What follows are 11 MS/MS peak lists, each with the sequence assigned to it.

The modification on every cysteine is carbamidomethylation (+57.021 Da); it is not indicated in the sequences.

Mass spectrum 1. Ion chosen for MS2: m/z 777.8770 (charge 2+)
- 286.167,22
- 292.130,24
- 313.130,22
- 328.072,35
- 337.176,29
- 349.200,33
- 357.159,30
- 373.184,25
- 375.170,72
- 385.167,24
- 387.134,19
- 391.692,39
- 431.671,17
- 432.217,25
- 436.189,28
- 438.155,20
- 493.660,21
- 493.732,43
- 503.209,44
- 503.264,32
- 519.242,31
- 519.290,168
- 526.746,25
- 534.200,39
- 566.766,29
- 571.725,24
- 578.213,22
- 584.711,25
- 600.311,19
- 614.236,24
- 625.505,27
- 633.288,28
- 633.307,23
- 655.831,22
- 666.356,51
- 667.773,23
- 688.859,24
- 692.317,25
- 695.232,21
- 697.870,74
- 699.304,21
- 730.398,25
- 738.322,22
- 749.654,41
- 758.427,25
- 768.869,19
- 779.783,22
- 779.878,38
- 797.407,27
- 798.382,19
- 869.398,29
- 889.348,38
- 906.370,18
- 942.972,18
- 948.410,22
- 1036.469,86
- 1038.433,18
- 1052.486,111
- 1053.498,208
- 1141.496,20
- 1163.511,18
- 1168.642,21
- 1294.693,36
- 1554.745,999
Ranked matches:
* CTLKPCEFPQFK [99%]
Molecular formula: C70H107N17O19S2
Fragment assignments: 357.159 b3-H2O+, 373.184 int FPQ, 375.170 b3+, 387.134 int PCE, 436.189 b7-H2O++, 503.264 b4+, 519.290 y4+, 526.746 y8++, 534.200 int PCEF, 600.311 b5+, 666.356 y5+, 688.859 y11-H2O++, 697.870 y11++, 768.869 prec-H2O++, 1036.469 b8+, 1052.486 y8+, 1554.745 prec+

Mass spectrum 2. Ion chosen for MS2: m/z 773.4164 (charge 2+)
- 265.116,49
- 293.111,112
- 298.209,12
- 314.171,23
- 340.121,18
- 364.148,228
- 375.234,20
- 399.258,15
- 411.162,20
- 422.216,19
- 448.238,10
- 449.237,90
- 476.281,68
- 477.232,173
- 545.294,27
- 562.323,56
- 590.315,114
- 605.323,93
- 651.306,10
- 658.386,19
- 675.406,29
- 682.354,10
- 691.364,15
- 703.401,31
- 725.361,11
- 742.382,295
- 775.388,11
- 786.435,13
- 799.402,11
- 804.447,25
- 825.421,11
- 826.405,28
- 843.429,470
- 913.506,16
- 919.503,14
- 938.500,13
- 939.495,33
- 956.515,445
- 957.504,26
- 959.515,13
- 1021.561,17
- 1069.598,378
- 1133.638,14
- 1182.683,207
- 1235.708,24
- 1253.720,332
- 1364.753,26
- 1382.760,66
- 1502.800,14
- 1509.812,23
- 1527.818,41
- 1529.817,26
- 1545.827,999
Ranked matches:
* YEALLLTHETSIR [99%]
Molecular formula: C69H112N18O22
Protein's organism: Mus musculus
Fragment assignments: 265.116 a2+, 293.111 b2+, 298.209 int ALL, 314.171 int EAL, 364.148 b3+, 375.234 y3+, 422.216 y7++, 449.237 a4+, 476.281 y4+, 477.232 b4+, 562.323 a5+, 590.315 b5+, 605.323 y5+, 675.406 a6+, 703.401 b6+, 725.361 y6-NH3+, 742.382 y6+, 786.435 b7-H2O+, 804.447 b7+, 825.421 y7-H2O+, 826.405 y7-NH3+, 843.429 y7+, 938.500 y8-H2O+, 956.515 y8+, 1069.598 y9+, 1182.683 y10+, 1235.708 y11-H2O+, 1253.720 y11+, 1364.753 y12-H2O+, 1382.760 y12+, 1545.827 prec+

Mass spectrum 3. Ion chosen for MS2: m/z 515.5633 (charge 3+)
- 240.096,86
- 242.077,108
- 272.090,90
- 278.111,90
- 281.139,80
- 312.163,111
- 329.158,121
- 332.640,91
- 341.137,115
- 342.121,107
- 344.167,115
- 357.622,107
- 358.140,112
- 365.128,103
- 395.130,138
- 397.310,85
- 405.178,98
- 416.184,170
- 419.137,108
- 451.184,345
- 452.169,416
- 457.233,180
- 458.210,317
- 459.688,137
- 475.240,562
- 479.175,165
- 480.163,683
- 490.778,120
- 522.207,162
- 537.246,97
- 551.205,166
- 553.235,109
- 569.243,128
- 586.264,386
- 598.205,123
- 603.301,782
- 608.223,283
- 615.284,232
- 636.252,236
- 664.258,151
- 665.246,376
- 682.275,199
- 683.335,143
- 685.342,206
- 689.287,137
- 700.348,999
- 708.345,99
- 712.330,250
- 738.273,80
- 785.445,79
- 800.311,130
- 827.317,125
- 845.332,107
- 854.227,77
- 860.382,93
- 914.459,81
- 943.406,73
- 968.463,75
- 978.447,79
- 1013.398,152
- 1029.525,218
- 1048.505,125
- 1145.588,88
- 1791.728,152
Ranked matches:
* QCAHAGGYPQNWR [90%]
Molecular formula: C66H93N23O19S
Protein's organism: Mus musculus
Fragment assignments: 240.096 b4-H2O++, 332.640 b7-H2O++, 342.121 b3-H2O+, 344.167 y2-NH3+, 457.233 y3-H2O+, 458.210 y3-NH3+, 475.240 y3+, 479.175 b4-H2O+, 480.163 b4-NH3+, 551.205 b5-NH3+, 586.264 y4-NH3+, 603.301 y4+, 608.223 b6-NH3+, 664.258 b7-H2O+, 665.246 b7-NH3+, 682.275 b7+, 683.335 y5-NH3+, 700.348 y5+, 827.317 b8-H2O+, 845.332 b8+, 1048.505 y9+

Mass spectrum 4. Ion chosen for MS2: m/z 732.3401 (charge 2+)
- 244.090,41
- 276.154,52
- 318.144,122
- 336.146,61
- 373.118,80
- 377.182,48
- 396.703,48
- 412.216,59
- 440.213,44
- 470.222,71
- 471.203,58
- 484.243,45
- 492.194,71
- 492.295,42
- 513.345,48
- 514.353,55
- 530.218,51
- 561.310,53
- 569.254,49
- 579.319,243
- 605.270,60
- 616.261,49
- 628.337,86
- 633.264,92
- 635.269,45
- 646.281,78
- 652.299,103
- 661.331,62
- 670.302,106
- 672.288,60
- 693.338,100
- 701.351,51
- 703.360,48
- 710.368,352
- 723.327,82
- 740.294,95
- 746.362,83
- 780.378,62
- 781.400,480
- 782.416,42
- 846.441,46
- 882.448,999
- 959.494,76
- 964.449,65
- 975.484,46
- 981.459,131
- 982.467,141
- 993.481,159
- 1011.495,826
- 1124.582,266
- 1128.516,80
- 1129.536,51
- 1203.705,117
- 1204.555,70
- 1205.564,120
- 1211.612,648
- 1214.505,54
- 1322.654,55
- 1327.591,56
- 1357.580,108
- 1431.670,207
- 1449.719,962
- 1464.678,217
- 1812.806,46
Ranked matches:
* STFFGGSDEFIEK [90%]
Molecular formula: C67H94N14O23
Protein's organism: Mus musculus
Fragment assignments: 276.154 y2+, 318.144 b3-H2O+, 723.327 prec-H2O++, 780.378 y6+, 981.459 y9+, 982.467 y9+ 13C, 1128.516 y10+

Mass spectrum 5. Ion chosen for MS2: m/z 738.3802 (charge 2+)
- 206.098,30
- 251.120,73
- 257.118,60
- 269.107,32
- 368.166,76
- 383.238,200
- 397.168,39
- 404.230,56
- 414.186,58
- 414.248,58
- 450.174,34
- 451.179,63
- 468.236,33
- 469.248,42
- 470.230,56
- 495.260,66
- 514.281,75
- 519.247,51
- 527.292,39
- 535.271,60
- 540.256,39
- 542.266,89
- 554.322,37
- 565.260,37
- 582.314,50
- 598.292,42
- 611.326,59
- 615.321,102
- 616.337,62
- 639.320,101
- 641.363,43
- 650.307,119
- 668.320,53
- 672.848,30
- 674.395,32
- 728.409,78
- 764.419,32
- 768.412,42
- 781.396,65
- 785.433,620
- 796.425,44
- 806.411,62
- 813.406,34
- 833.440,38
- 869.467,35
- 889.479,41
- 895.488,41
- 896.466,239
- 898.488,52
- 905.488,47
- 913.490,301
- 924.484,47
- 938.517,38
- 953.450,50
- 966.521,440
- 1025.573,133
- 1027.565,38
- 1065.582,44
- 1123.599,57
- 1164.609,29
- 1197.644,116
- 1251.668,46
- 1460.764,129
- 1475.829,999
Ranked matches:
* MFGNLQGLTMHVK [99%]
Molecular formula: C65H106N18O17S2
Protein's organism: Mus musculus
Fragment assignments: 251.120 a2+, 383.238 y3+, 450.174 b4+, 514.281 y4+, 598.292 y5-NH3+, 615.321 y5+, 672.848 y12++, 728.409 y6+, 768.412 y7-NH3+, 785.433 y7+, 895.488 y8-H2O+, 896.466 y8-NH3+, 913.490 y8+, 1123.599 y10-NH3+, 1197.644 y11+

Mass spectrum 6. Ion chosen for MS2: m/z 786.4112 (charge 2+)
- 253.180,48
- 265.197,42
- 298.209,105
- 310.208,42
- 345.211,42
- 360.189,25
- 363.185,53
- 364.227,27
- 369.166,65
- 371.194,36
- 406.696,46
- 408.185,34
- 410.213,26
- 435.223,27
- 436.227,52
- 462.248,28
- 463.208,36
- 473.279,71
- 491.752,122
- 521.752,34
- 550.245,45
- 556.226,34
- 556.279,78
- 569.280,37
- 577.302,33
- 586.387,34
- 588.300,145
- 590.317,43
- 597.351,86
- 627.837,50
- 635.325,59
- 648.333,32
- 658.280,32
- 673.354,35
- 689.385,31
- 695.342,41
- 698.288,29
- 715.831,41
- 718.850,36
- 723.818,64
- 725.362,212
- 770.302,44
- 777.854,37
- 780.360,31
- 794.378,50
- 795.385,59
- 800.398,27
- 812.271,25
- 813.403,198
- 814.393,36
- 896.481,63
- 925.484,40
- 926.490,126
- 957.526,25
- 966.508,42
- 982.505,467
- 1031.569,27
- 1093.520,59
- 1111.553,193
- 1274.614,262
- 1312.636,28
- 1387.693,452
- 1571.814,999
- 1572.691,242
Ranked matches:
* ALLYEGISHDLQGR [99%]
Molecular formula: C69H110N20O22
Protein's organism: Mus musculus
Fragment assignments: 298.209 b3+, 406.696 y7++, 473.279 y4+, 491.752 y9++, 556.279 y10++, 588.300 y5+, 590.317 b5+, 725.362 y6+, 794.378 y7-H2O+, 795.385 y7-NH3+, 925.484 y8+, 966.508 b9-H2O+, 982.505 y9+, 1093.520 y10-H2O+, 1111.553 y10+, 1274.614 y11+, 1387.693 y12+, 1571.814 prec+

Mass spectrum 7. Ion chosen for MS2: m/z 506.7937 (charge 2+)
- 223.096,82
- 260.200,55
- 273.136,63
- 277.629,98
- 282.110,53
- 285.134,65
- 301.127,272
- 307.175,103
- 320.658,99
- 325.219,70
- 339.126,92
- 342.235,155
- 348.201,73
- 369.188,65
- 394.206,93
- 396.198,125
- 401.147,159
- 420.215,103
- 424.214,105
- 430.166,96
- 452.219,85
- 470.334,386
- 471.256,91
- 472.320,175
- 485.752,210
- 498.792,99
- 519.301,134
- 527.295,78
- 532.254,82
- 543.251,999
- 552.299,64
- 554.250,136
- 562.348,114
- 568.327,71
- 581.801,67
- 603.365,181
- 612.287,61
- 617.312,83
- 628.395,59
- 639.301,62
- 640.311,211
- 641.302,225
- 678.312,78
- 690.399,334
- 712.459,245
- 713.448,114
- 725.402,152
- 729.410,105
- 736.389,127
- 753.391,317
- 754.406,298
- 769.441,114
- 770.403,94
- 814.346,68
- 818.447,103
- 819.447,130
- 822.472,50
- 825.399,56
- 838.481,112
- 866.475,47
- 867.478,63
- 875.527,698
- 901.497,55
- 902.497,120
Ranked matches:
* HYLEPLLK [95%]
Molecular formula: C49H77N11O12
Protein's organism: Mus musculus
Fragment assignments: 260.200 y2+, 273.136 a2+, 301.127 b2+, 320.658 b5++, 396.198 b3-H2O+, 470.334 y4+, 543.251 b4+, 640.311 b5+, 712.459 y6+, 725.402 a6+, 753.391 b6+, 838.481 a7+, 866.475 b7+, 875.527 y7+

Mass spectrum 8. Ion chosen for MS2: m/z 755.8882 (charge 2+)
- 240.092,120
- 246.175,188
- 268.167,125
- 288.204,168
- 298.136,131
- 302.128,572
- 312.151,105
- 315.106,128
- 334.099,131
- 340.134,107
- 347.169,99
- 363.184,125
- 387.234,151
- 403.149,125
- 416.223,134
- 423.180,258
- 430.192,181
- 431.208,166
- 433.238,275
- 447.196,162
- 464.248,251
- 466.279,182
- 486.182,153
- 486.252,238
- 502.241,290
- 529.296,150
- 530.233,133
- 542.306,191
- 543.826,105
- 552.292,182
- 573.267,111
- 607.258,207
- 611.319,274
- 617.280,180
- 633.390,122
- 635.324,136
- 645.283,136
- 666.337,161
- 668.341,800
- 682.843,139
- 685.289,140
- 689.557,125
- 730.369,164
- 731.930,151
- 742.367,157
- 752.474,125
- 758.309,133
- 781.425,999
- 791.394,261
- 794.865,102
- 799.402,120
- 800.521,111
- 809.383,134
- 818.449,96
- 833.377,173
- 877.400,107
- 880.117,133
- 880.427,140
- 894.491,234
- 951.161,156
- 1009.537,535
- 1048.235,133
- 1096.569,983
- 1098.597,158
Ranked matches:
* SDVISDIIGFSMVK [90%]
Molecular formula: C67H111N15O22S
Protein's organism: Mus musculus
Fragment assignments: 464.248 y4+, 502.241 b5+, 611.319 y5+, 617.280 b6+, 668.341 y6+, 730.369 b7+, 781.425 y7+, 1009.537 y9+, 1096.569 y10+

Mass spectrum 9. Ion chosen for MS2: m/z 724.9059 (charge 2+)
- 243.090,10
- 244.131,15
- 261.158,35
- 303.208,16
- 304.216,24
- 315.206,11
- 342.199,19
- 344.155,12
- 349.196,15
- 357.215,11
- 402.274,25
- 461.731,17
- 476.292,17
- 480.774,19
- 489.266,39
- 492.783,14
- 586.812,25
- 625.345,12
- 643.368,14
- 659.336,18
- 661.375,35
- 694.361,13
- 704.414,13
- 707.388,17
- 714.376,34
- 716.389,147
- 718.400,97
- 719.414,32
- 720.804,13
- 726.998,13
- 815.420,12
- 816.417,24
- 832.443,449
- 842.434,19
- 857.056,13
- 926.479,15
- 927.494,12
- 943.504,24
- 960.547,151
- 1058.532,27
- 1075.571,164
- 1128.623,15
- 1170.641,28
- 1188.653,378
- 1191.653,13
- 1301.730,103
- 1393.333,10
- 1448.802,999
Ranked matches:
* FLIDKNGCVVKR [99%]
Molecular formula: C64H109N19O17S
Protein's organism: Mus musculus
Fragment assignments: 261.158 b2+, 342.199 int LID, 402.274 y3+, 480.774 y8++, 489.266 b4+, 661.375 y5+, 714.376 b6-NH3+, 716.389 prec-NH3++, 718.400 y6+, 815.420 y7-NH3+, 832.443 y7+, 943.504 y8-NH3+, 960.547 y8+, 1058.532 y9-NH3+, 1075.571 y9+, 1170.641 y10-H2O+, 1188.653 y10+, 1301.730 y11+, 1448.802 prec+

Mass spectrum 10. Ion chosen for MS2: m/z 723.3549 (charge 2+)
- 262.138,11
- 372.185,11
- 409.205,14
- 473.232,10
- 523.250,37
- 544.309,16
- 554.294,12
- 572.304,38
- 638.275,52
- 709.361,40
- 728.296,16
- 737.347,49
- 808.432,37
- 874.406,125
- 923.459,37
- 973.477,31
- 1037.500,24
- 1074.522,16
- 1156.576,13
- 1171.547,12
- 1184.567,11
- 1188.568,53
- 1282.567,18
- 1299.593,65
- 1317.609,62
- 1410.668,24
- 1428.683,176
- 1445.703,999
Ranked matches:
* KENTVHVDNFDK [99%]
Molecular formula: C62H96N18O22
Protein's organism: Mus musculus
Fragment assignments: 262.138 y2+, 372.185 b3+, 409.205 y3+, 473.232 b4+, 523.250 y4+, 544.309 a5+, 554.294 b5-H2O+, 572.304 b5+, 638.275 y5+, 709.361 b6+, 737.347 y6+, 808.432 b7+, 874.406 y7+, 923.459 b8+, 973.477 y8+, 1037.500 b9+, 1074.522 y9+, 1156.576 a10+, 1171.547 y10-NH3+, 1184.567 b10+, 1188.568 y10+, 1282.567 b11-NH3+, 1299.593 b11+, 1317.609 y11+, 1445.703 prec+

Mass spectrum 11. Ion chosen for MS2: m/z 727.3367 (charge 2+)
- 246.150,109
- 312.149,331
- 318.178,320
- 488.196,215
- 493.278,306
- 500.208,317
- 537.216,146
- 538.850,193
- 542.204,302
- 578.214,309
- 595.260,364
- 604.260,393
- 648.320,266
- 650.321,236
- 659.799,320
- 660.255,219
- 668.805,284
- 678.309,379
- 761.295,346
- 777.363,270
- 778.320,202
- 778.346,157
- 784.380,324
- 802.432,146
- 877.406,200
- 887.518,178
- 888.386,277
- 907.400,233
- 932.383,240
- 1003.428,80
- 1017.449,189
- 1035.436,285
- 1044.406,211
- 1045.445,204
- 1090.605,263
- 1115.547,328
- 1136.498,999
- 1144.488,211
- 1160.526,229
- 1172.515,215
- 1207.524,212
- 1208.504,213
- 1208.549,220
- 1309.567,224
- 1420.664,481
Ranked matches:
* VFATEEEEDKEK [90%]
Molecular formula: C62H96N14O26
Protein's organism: Mus musculus
Fragment assignments: 318.178 b3+, 595.260 y10-H2O++, 604.260 y10++, 648.320 y5+, 668.805 y11-H2O++, 777.363 y6+, 888.386 y7-H2O+, 1017.449 y8-H2O+, 1035.436 y8+, 1136.498 y9+, 1160.526 b10-H2O+, 1207.524 y10+

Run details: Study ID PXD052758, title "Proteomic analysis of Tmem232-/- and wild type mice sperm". The biological source of the sample is Mus musculus. The digest was prepared with trypsin. The measurements were made on timsTOF Pro. Note that fragments of known charge are reported as if singly charged.